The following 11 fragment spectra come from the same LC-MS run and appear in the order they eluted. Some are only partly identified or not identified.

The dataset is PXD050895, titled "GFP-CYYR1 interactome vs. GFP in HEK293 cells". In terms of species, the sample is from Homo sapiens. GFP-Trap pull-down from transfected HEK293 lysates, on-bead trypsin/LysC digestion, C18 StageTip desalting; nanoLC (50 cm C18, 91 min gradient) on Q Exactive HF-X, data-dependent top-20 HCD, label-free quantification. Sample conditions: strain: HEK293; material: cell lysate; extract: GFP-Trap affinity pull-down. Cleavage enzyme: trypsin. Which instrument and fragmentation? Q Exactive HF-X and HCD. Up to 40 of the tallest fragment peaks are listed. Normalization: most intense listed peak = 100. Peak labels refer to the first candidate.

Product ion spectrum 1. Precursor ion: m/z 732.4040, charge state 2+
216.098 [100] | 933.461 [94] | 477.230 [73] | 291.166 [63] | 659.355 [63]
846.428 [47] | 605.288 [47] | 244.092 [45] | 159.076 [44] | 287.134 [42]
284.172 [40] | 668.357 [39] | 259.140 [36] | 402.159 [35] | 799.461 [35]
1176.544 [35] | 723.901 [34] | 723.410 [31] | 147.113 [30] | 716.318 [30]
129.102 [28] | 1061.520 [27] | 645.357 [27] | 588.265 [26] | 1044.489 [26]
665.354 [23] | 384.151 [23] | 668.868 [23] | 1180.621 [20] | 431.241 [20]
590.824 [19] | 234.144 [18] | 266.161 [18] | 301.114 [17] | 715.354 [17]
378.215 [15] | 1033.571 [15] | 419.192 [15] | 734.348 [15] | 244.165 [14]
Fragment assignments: 659.36 (b11++); 284.17 (y2); 799.46 (b7); 147.11 (y1); 129.10 (y1-H2O); 665.35 (y5); 431.24 (y3); 590.82 (b10++); 266.16 (y2-H2O); 1033.57 (b9)
Candidates:
- RNGMVLKPHFHK	likely

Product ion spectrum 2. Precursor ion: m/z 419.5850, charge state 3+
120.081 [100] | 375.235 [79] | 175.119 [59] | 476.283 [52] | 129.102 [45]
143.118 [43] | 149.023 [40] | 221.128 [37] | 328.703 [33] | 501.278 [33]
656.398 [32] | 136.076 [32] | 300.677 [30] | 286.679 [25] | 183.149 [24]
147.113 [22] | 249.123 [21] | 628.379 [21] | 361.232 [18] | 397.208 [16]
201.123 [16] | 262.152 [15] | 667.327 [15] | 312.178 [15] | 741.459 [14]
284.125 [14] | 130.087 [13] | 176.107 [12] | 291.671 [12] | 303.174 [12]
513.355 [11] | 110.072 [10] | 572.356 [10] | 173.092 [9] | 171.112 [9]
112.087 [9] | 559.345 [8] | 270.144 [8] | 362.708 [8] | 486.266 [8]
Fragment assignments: 129.10 (y1-H2O); 328.70 (y6++); 501.28 (b4); 656.40 (y6); 300.68 (b5++); 147.11 (y1); 130.09 (y1-NH3); 291.67 (b5-H2O++); 112.09 (imm(R-NH3)); 559.35 (y5)
Candidates:
- RESKVPADLLK picked at isotope +1	likely

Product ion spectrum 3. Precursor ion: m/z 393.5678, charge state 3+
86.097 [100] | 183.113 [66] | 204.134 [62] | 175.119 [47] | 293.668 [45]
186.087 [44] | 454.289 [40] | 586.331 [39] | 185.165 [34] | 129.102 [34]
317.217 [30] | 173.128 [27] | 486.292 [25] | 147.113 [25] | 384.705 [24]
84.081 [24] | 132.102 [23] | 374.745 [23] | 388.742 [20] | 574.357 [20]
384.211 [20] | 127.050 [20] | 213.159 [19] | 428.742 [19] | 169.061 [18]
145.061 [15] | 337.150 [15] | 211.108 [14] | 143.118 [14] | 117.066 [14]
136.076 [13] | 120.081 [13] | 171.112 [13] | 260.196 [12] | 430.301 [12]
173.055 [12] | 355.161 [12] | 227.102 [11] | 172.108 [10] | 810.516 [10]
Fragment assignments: 86.10 (imm(L/I)); 454.29 (y8++); 84.08 (imm(K-NH3)); 132.10 (y1); 213.16 (y2-H2O); 145.06 (a2); 173.06 (b2); 810.52 (y7)
Candidates:
- GDVPTKRPPVL	likely

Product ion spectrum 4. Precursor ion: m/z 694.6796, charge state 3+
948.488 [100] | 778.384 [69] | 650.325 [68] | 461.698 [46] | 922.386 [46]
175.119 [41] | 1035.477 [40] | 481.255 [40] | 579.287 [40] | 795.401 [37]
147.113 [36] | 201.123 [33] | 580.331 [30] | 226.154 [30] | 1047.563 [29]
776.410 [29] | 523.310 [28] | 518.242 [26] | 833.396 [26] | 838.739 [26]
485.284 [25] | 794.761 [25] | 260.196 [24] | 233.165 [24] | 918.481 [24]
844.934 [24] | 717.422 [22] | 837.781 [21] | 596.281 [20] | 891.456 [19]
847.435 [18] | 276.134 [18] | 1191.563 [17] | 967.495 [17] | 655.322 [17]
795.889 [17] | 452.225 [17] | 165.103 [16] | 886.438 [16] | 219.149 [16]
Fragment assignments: 948.49 (y8); 778.38 (y6); 650.33 (y5); 461.70 (b8++); 922.39 (b8); 175.12 (y1); 1035.48 (b9); 579.29 (y4); 1047.56 (y9); 518.24 (b9++); 596.28 (b11++); 276.13 (internal-FQ); 1191.56 (b11); 452.23 (b4)
Candidates:
- KHGEPEEDIVGLQAFQER	confident

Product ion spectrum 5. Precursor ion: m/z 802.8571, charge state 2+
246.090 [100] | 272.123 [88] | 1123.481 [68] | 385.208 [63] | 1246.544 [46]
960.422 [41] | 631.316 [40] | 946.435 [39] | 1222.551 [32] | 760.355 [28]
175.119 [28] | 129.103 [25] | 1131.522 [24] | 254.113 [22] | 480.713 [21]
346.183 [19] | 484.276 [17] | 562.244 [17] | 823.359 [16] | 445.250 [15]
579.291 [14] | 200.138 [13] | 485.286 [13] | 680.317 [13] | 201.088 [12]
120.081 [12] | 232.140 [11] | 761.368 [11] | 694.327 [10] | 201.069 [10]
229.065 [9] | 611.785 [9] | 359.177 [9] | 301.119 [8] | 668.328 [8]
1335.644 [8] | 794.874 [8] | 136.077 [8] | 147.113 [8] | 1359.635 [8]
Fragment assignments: 246.09 (b2); 1246.54 (y11); 631.32 (y6); 946.44 (y8); 760.36 (y7); 175.12 (y1); 1131.52 (y10); 346.18 (y3); 445.25 (y4); 680.32 (y12++); 232.14 (y2); 229.07 (b2-NH3); 359.18 (b3); 1359.64 (y12)
Candidates:
- MNIN[+0.9840]GQWEGEVNGR	confident

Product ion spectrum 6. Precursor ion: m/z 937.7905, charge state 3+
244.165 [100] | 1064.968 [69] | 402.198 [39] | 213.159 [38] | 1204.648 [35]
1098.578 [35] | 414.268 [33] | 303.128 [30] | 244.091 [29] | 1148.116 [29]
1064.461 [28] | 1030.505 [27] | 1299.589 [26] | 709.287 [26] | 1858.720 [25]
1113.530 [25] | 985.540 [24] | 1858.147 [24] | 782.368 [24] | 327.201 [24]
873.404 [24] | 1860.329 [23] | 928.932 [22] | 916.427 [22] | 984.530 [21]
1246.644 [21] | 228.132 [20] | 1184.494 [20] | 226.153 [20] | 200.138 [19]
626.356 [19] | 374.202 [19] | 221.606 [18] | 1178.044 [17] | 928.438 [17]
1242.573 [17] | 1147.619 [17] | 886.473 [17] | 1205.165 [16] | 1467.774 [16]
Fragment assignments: 244.17 (y2); 213.16 (b2); 1299.59 (y22++); 1113.53 (y19++); 327.20 (b3); 226.15 (y2-H2O); 1178.04 (y20++); 1242.57 (y21++)
Candidates:
- VLNEECDQNWYKAELNGKDGFIPK picked at isotope +1	possible

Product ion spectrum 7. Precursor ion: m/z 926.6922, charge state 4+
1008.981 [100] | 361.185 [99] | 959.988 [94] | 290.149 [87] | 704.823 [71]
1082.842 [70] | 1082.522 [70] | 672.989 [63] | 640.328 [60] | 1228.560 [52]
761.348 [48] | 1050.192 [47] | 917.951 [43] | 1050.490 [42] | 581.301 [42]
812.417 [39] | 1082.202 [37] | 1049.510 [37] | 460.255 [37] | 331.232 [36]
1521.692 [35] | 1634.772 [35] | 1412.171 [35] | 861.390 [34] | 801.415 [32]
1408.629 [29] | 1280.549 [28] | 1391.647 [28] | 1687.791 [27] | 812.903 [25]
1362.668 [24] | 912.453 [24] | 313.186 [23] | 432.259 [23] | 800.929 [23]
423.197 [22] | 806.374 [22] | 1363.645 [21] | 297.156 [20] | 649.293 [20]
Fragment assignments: 1008.98 (y18++); 361.19 (b4); 959.99 (y18-H3PO4++); 290.15 (b3); 672.99 (y18+++); 581.30 (y9++); 812.42 (y15-H3PO4++); 460.26 (b5); 861.39 (y15++); 1391.65 (b14); 1687.79 (b17); 1362.67 (y26-H3PO4++); 432.26 (a5); 423.20 (internal-PTSH); 297.16 (internal-PAQ)
Candidates:
- AFAAVPTSHPPEDAPAQPPTPGPAAS[+79.9663]PEQLSFRER	possible

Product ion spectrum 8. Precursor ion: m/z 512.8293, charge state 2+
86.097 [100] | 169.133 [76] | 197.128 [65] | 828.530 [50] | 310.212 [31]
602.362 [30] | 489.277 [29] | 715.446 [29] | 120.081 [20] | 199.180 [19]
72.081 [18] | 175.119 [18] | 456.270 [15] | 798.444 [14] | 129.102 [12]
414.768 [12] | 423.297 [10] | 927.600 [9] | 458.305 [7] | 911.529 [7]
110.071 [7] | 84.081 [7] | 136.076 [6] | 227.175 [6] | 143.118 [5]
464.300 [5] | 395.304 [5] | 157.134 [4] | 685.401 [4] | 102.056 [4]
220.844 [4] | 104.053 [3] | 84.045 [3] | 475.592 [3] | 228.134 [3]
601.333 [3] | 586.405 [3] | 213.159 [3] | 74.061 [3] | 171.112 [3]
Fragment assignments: 86.10 (imm(L/I)); 169.13 (a2); 197.13 (b2); 828.53 (y7); 310.21 (b3); 602.36 (y5); 489.28 (y4); 715.45 (y6); 199.18 (internal-LL-CO); 72.08 (imm(V)); 175.12 (y1); 414.77 (y7++); 423.30 (b4); 927.60 (y8); 84.08 (imm(K-NH3)); 227.18 (internal-LL); 143.12 (internal-LG-CO); 464.30 (y8++); 395.30 (a4); 102.06 (imm(E)); 84.05 (imm(E-H2O)); 213.16 (internal-VL); 171.11 (internal-LG)
Candidates:
- PVLLLGKER	confident

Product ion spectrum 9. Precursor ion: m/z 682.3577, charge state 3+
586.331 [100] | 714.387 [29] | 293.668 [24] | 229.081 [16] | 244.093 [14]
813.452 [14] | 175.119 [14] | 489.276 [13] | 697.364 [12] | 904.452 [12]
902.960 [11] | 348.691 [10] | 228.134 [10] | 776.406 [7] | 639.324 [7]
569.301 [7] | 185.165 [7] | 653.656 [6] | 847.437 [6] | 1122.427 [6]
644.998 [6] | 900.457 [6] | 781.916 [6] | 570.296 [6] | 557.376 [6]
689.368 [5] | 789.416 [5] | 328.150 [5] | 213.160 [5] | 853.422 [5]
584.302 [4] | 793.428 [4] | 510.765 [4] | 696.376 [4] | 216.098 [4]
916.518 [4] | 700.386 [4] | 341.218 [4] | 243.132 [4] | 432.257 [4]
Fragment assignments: 175.12 (y1); 904.45 (y8); 900.46 (b8); 557.38 (y5); 328.15 (b3-NH3); 700.39 (b6)
Candidates:
- SKEELIAELQDCEGLIVR	probable

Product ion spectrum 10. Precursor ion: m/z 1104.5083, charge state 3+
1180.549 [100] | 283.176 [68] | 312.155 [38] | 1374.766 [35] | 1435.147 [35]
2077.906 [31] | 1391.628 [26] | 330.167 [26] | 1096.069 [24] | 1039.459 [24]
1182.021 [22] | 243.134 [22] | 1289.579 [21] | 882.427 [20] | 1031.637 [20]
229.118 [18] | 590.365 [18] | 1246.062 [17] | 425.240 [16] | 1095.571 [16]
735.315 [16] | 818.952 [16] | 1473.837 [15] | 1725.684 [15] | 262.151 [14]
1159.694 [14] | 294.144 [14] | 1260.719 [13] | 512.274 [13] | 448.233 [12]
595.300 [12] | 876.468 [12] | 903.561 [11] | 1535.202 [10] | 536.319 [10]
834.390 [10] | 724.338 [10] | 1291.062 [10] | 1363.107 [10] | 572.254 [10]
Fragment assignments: 283.18 (internal-PGK); 312.16 (b3-H2O); 1435.15 (y27++); 1391.63 (y26++); 330.17 (b3); 243.13 (b2); 1289.58 (y24++); 1246.06 (y23++); 425.24 (b4-H2O); 262.15 (y2); 512.27 (b5-H2O); 448.23 (y3); 595.30 (y4); 1535.20 (y29++); 536.32 (internal-PGKPGV); 724.34 (y5); 1363.11 (y25++)
Candidates:
- ELSLSGFSM[+15.9949]PGKPGVVCVEGPQS[-18.0106]ACEEFWSR	unlikely
- ELSLSGFSM[+15.9949]PGKPGVVCVEGPQSACE[-18.0106]EFWSR	unlikely
- ELSLSGFSM[+15.9949]PGKPGVVCVE[-18.0106]GPQSACEEFWSR	unlikely
These differ only in where the modification sits.

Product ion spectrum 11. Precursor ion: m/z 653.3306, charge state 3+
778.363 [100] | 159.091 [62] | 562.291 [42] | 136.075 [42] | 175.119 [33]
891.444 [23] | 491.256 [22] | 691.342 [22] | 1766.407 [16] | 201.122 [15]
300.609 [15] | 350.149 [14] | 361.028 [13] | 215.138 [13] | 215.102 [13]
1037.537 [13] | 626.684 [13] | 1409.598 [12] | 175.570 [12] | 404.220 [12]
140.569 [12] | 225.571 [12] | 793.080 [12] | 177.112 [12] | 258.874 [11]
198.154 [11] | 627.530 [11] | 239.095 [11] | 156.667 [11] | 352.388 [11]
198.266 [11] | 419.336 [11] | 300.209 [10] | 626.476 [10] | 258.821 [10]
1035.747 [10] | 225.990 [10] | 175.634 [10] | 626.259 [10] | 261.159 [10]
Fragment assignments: 778.36 (y7); 159.09 (imm(W)); 562.29 (y5); 136.08 (imm(Y)); 175.12 (y1); 891.44 (y8); 491.26 (y4); 691.34 (y6); 201.12 (internal-LS); 350.15 (internal-YW); 215.10 (b2); 404.22 (y3); 261.16 (internal-LF)
Candidates:
- VDELFLYWLSEASTQR picked at isotope +1	confident